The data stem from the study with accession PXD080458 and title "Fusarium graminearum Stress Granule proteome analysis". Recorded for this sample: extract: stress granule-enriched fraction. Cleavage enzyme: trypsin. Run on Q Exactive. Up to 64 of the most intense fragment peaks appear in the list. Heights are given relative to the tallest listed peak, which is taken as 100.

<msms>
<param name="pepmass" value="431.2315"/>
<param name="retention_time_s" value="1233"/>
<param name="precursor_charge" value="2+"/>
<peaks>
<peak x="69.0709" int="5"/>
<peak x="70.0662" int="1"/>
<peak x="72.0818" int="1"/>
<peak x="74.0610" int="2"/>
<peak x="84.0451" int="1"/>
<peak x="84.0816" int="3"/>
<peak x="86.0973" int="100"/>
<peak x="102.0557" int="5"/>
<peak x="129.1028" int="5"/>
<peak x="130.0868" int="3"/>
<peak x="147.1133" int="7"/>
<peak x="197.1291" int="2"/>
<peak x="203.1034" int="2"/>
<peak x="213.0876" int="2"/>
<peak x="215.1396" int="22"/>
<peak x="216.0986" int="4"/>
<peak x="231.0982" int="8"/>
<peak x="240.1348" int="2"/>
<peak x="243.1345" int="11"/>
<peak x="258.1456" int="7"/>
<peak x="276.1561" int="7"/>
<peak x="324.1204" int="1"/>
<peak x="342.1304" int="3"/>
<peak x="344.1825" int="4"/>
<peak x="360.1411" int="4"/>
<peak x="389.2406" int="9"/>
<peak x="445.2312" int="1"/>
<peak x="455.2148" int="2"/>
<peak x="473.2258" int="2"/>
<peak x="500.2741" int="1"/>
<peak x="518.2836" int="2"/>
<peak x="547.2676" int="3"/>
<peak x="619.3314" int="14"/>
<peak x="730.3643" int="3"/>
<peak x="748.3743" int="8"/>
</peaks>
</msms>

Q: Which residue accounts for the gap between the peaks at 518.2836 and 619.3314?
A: Delta = 101.0478; match: threonine (T) (residue mass 101.0477).

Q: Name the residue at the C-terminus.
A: Lysine [K].

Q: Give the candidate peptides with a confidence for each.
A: IETELEK (near certain)

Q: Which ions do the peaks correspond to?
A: T immonium (74.0610), E-H2O immonium (84.0451), K-NH3 immonium (84.0816), L/I immonium (86.0973), E immonium (102.0557), y1-H2O (129.1028), y1-NH3 (130.0868), y1 (147.1133), int(ET-CO) (203.1034), int(ET-H2O) (213.0876), a2 (215.1396), int(ET) (231.0982), b2 (243.1345), y2-H2O (258.1456), y2 (276.1561), int(ETE-H2O) (342.1304), b3 (344.1825), int(ETE) (360.1411), y3 (389.2406), a4 (445.2312), b4-H2O (455.2148), b4 (473.2258), y4-H2O (500.2741), y4 (518.2836), y5 (619.3314), y6-H2O (730.3643), y6 (748.3743)

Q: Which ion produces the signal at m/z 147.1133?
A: m/z 147.1133 represents y1, namely the last residue (K), charge 1+.